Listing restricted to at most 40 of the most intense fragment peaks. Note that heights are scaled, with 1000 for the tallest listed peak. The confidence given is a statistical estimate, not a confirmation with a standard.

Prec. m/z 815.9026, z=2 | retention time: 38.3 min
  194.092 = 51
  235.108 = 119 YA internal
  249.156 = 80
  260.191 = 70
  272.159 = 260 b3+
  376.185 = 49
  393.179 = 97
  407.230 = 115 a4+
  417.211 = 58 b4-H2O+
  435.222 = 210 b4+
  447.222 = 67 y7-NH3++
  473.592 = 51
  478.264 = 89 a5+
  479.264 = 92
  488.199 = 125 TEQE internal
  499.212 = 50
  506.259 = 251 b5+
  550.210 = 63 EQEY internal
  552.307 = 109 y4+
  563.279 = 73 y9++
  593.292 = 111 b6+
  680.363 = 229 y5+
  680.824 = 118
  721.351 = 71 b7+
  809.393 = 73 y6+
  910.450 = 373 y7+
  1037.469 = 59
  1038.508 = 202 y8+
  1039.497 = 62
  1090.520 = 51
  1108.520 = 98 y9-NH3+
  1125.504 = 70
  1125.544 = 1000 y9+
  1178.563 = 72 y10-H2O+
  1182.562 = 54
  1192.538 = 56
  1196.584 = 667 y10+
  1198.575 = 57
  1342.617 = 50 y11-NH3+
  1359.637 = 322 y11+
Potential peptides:
#1 SAIYASQTEQEYLK, secure
Elemental formula: C72H111N17O26; Error: +1.2 ppm; Share of listed intensity explained: 82%; Backbone bonds with an ion: 8 of 13; Taxon: Homo sapiens; Neutral mass: 1629.791 Da

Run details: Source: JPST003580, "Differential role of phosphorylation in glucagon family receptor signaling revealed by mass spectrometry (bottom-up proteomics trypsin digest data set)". Organism: Homo sapiens. Sample conditions: strain: FreeStyle 293-F; material: cells; treatment: vehicle (DMSO); time: 10 min. Protein cleavage by trypsin.